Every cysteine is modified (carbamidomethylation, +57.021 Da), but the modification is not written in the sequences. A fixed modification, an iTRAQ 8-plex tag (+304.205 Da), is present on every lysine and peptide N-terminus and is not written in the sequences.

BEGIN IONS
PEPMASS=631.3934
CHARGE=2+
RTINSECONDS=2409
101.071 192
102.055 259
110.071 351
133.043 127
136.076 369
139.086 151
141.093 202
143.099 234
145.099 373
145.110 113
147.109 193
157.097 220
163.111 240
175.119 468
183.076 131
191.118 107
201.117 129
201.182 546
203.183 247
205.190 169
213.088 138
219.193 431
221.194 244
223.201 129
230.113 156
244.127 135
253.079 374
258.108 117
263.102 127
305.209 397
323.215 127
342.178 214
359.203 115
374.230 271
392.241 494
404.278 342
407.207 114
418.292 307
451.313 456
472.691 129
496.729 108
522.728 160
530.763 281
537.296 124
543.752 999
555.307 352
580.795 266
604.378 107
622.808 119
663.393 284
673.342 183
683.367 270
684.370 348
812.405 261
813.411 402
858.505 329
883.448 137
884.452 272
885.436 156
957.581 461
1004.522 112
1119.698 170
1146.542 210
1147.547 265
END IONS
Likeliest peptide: VSLVSIPSR
P(correct): 90%
Molecular formula: C49[13C]7H100N15[15N]O16; Calculated mass: 1260.7708 Da; Intensity explained: 9%; From protein: Eukaryotic translation initiation factor 3 subunit B (C7M84_009549, A0A3R7MBC4); Organism: Penaeus vannamei; Residues whose order the peaks leave open: S2-I6, P7-S8
Explained peaks:
y1: 175.119
b1: 404.278
y8: 858.505
y3-NH3: 342.178
y3: 359.203

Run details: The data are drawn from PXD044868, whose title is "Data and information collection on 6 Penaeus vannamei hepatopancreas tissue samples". The biological source of the sample is Penaeus vannamei. Experimental condition: material: hepatopancreas; treatment: white spot syndrome virus infection; time: 12 h post infection. Digestion of the proteins employed trypsin. These spectra were measured on Q Exactive HF.